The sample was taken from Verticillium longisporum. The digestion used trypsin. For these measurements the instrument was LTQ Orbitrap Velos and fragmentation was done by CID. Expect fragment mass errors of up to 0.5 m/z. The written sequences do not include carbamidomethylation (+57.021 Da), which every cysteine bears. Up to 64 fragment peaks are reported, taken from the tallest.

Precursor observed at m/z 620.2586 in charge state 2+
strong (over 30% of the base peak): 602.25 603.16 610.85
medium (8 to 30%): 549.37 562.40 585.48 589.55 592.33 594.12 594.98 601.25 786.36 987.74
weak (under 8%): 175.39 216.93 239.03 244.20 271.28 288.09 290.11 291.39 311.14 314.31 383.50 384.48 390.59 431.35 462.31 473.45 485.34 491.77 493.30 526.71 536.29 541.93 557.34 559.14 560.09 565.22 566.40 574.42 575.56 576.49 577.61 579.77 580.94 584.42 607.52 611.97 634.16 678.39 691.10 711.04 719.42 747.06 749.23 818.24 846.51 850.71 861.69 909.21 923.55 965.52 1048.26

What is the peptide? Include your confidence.
NCDTAECTLR
Probability: 0.99

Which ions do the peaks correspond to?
{"y1": 175.39, "y2-NH3": 271.28, "y4": 549.37, "b5": 562.40, "parent-H2O^2+": 610.85, "y5": 678.39, "y8": 965.52}